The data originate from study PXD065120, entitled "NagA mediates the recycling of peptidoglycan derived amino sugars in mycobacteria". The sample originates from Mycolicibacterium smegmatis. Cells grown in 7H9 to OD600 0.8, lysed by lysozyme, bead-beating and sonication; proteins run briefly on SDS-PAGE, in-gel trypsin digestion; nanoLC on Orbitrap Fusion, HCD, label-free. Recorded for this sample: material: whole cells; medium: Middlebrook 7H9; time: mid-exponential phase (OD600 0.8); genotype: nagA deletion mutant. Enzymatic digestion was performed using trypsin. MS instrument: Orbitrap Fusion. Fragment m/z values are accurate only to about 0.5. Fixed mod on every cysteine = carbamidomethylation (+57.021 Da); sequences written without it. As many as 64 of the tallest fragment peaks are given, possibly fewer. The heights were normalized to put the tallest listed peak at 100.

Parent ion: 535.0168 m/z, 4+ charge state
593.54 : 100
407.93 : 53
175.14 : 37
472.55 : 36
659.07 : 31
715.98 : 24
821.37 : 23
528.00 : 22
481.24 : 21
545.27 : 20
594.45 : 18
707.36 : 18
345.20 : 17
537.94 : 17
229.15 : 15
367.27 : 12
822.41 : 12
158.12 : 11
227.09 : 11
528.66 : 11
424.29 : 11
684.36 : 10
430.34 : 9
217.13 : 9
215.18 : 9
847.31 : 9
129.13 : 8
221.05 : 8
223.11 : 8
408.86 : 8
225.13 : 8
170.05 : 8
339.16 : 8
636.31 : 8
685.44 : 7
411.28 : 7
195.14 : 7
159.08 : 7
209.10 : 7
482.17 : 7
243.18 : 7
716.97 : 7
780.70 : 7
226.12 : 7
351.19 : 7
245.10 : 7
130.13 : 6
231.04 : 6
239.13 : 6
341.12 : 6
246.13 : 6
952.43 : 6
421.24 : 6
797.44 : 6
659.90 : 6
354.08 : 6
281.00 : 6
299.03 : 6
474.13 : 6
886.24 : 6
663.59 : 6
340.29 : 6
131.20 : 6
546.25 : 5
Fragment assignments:
  175.14 y1
  345.20 y3
  545.27 y5
  351.19 y6²⁺
  407.93 y7²⁺
  472.55 y8²⁺
  593.54 y10²⁺
  659.07 y11²⁺
  715.98 y12²⁺
  367.27 b4
  424.29 b5
  481.24 b6
  707.36 b8
  821.37 b9
  411.28 b9²⁺
  952.43 b10
  158.12 y1-NH3
  229.15 y2-NH3
  684.36 y6-NH3
  339.16 a4
  482.17 b6 iso1
  546.25 y5 iso1
  822.41 b9 iso1
Peptide call: ASAHGGPENMIEELRAEVAR
Conf.: 99%
PTMs: none
Monoisotopic mass: 2136.0382 Da
Precursor error: -0.0 ppm
Matched intensity: 60%
Cleavages seen: 12 of 19
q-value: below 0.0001
Protein match: Acetyl-coenzyme A synthetase (acsA, A0R5G1)
Species: Mycolicibacterium smegmatis
Precursor neutral mass: 2136.038 Da